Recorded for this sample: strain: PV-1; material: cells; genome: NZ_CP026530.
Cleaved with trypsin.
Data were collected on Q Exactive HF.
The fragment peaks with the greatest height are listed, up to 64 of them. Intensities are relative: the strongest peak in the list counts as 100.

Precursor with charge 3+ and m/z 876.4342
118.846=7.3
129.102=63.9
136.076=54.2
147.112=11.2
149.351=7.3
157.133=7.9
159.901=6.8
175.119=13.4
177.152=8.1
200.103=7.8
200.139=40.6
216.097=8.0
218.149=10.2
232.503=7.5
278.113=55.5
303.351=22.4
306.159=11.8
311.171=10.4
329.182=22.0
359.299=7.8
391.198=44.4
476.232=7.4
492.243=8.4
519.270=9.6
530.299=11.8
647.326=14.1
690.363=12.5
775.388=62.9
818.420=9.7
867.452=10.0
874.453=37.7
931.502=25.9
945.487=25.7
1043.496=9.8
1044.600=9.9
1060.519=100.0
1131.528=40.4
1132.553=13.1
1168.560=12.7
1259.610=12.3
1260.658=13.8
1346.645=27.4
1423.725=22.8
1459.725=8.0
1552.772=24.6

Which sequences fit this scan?
* YNLLAQSGSYALSQAN(deam)AVQQNVMR, 0.99

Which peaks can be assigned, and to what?
136.08	immonium Y
175.12	y1
200.10	internal AQ
216.10	internal QS
278.11	b2
306.16	y2
311.17	internal LSQ-18
329.18	internal LSQ
391.20	b3
519.27	y4
647.33	y5
775.39	y6
874.45	y7
945.49	y8
1043.50	y9-17
1060.52	y9
1168.56	b11
1259.61	y11
1346.65	y12
1459.73	y13